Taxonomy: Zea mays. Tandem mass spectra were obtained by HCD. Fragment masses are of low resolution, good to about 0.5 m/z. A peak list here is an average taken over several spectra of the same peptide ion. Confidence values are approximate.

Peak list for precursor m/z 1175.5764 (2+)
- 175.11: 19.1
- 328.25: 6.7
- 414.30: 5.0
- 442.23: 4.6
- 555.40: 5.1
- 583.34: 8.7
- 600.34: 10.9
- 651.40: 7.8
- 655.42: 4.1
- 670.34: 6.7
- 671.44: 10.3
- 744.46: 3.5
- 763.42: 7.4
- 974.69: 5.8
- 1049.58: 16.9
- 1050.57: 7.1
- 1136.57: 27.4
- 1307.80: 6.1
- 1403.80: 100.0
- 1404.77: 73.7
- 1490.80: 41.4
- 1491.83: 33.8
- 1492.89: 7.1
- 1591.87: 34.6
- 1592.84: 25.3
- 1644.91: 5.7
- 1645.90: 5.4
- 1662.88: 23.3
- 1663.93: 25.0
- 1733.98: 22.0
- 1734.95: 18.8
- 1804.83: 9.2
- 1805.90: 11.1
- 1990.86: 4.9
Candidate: NFVGQAAATSPGLSGQTIQESMR [0.90]
Modifications: none; Chemical formula: C98H160N30O35S; Share of listed intensity explained: 89%; Bond coverage: 10 of 22
Peaks accounted for:
- 175.11: 19.1 y1
- 328.25: 6.7 ?
- 414.30: 5.0 ?
- 442.23: 4.6 ?
- 555.40: 5.1 ?
- 583.34: 8.7 ?
- 600.34: 10.9 b6-NH3
- 651.40: 7.8 ?
- 655.42: 4.1 ?
- 670.34: 6.7 b7-H2O
- 671.44: 10.3 b7-NH3
- 744.46: 3.5 ?
- 763.42: 7.4 y6
- 974.69: 5.8 y8-H2O
- 1049.58: 16.9 y9
- 1050.57: 7.1 y9 M+1
- 1136.57: 27.4 y10
- 1307.80: 6.1 ?
- 1403.80: 100.0 y13
- 1404.77: 73.7 y13 M+1
- 1490.80: 41.4 y14
- 1491.83: 33.8 y14 M+1
- 1492.89: 7.1 ?
- 1591.87: 34.6 y15
- 1592.84: 25.3 y15 M+1
- 1644.91: 5.7 y16-H2O
- 1645.90: 5.4 ?
- 1662.88: 23.3 y16
- 1663.93: 25.0 y16 M+1
- 1733.98: 22.0 y17
- 1734.95: 18.8 y17 M+1
- 1804.83: 9.2 y18
- 1805.90: 11.1 y18 M+1
- 1990.86: 4.9 ?